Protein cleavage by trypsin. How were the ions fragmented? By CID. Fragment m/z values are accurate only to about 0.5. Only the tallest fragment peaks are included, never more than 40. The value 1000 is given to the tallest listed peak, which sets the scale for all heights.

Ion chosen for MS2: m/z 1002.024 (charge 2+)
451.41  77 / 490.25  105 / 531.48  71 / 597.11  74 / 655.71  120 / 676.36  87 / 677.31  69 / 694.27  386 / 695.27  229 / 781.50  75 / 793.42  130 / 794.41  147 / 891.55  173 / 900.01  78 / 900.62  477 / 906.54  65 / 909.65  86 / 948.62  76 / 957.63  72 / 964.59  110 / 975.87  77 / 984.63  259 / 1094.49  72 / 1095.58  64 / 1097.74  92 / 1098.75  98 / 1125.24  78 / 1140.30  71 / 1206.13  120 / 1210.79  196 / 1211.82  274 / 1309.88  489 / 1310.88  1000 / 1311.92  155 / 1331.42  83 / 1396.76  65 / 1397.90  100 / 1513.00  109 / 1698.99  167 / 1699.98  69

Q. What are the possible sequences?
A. [TMTpro]-LLSYQTSLVSDGETW, 0.99

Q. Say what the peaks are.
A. b2 = 531.48, y6-H2O = 676.36, y6 = 694.27, y6 M+1 = 695.27, b4 = 781.50, y7 = 793.42, b5-H2O = 891.55, y8 = 906.54, b5 = 909.65, y10 = 1094.49, b7 = 1097.74, b8 = 1210.79, b9 = 1309.88, b10 = 1396.76